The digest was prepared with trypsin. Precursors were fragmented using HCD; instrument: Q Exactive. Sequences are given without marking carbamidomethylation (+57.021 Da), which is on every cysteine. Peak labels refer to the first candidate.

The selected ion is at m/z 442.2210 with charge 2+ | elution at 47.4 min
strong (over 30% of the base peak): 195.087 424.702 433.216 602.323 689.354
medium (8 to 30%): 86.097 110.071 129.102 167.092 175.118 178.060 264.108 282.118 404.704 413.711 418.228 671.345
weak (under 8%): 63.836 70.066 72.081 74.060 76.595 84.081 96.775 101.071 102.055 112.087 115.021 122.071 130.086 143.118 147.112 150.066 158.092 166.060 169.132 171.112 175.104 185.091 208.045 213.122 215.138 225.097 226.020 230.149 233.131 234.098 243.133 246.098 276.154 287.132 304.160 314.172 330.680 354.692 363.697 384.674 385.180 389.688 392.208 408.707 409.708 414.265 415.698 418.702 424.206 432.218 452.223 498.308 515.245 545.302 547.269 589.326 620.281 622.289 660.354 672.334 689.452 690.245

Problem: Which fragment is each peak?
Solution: 175.118: y1 | 304.160: y2 | 432.218: y3 | 545.302: y4 | 602.323: y5 | 689.354: y6 | 413.711: y7^2 | 195.087: b2 | 282.118: b3 | 452.223: b5 | 158.092: y1-NH3 | 287.132: y2-NH3 | 671.345: y6-H2O | 672.334: y6-NH3 | 404.704: y7-H2O^2 | 264.108: b3-H2O | 167.092: a2 | 433.216: p-H2O^2 | 143.118: internal GL-CO | 171.112: internal GL | 225.097: internal HS | 86.097: L/I immonium | 101.071: Q immonium | 102.055: E immonium | 110.071: H immonium | 112.087: R-NH3 immonium

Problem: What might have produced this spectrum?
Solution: GHSGLQER
Confidence: confident